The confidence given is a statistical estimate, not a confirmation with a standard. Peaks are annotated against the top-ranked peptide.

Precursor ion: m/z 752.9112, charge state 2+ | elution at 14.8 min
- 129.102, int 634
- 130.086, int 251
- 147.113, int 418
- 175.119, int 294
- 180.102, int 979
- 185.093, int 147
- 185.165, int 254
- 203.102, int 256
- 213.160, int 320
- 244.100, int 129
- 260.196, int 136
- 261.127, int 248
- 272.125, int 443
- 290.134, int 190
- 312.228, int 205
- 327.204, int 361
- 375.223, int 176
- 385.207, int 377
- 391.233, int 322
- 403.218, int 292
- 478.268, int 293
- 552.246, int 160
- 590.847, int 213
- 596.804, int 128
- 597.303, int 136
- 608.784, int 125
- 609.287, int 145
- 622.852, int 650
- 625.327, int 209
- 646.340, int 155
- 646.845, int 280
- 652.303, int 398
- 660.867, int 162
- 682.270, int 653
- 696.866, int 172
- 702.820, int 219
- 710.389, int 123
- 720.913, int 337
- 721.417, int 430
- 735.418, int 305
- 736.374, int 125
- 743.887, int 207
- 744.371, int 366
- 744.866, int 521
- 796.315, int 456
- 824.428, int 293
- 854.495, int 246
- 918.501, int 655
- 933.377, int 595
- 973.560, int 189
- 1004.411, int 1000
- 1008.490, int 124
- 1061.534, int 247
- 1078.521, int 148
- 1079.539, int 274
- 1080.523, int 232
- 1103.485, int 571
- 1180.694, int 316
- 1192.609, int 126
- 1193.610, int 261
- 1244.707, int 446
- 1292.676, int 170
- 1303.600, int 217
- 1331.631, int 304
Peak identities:
ion	m/z
y1-H2O	129.102
y1-NH3	130.086
y1	147.113
b2	261.127
y5	609.287
y11++	622.852
precursor-CH4SO++	720.913
precursor-CH4SO++ isotope	721.417
y8	918.501
y11-CH4SO	1180.694
y11	1244.707
Peptide: LM[+15.9949]PTKPLVM[+15.9949]ESVK 90%
Chemical formula: C66H117N15O20S2
Theoretical neutral mass: 1503.8041 Da
Error: +2.5 ppm
Cleavages seen: 4 of 12
From protein: Elongation factor 1-alpha (tuf, Q6LXI1)
Organism: Methanococcus maripaludis
Observed mass: 1503.808 Da
Residues the ladder does not order: L1-M2, P3-K5, P6-V8, M9-V12

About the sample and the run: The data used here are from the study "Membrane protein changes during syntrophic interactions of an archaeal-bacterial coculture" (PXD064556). Species in the dataset: Nitratidesulfovibrio vulgaris str. Hildenborough and Methanococcus maripaludis S2. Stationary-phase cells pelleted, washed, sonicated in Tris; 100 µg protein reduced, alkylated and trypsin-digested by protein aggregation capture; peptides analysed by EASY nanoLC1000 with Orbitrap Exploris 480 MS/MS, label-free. Experimental condition: treatment: monoculture; material: whole cells; medium: CCMA medium, anaerobic, 37 °C; time: stationary phase. Proteins were proteolysed with trypsin. Spectra were recorded on Orbitrap Exploris 480 using HCD fragmentation.